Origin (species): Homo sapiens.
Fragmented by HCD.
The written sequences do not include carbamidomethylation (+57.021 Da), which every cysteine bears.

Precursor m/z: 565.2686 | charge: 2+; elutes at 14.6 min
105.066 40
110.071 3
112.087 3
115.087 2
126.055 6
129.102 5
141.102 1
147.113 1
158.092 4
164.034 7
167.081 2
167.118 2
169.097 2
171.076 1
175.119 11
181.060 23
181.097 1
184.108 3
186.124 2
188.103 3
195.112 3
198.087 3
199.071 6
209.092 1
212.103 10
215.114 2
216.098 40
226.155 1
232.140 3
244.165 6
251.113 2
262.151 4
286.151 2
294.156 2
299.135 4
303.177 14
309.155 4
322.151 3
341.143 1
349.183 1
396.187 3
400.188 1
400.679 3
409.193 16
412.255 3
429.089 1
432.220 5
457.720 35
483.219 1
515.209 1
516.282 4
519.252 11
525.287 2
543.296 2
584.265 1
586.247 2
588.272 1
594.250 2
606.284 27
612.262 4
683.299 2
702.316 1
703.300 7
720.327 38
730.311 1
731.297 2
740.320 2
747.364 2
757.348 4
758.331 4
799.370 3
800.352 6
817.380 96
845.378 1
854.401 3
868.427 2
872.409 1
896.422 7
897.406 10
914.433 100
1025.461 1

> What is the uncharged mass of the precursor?
Applying (m/z − 1.00728) × 2 yields 1128.523 Da.

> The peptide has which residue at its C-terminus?
R, arginine.

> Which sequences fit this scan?
#1 SQPPNSSEAGR (0.99)

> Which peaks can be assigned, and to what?
112.087 (immonium R-NH3) | 158.092 (y1-NH3) | 167.118 (internal PP-CO) | 175.119 (y1) | 184.108 (internal PN-CO) | 188.103 (a2) | 195.112 (internal PP) | 198.087 (b2-H2O) | 199.071 (b2-NH3) | 212.103 (internal PN) | 215.114 (y2-NH3) | 216.098 (b2) | 232.140 (y2) | 286.151 (y3-NH3) | 299.135 (internal PNS) | 303.177 (y3) | 309.155 (internal PPN) | 396.187 (internal PPNS) | 400.188 (y8-H2O^2) | 400.679 (y8-NH3^2) | 409.193 (y8^2) | 432.220 (y4) | 457.720 (y9^2) | 483.219 (internal PPNSS) | 515.209 (internal PNSSE) | 519.252 (y5) | 586.247 (internal PNSSEA) | 588.272 (y6-H2O) | 594.250 (b6-NH3) | 606.284 (y6) | 612.262 (internal PPNSSE) | 702.316 (y7-H2O) | 703.300 (y7-NH3) | 720.327 (y7) | 799.370 (y8-H2O) | 800.352 (y8-NH3) | 817.380 (y8) | 896.422 (y9-H2O) | 897.406 (y9-NH3) | 914.433 (y9) | 1025.461 (y10-NH3)

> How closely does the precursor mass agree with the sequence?
The theoretical m/z is 565.2653, which gives an error of +5.9 ppm.

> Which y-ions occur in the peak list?
y1, y2, y3, y4, y5, y6, y7, y8 and y9.

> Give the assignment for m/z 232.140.
At m/z 232.140: y2, corresponding to the last 2 residues (GR), charge 1+.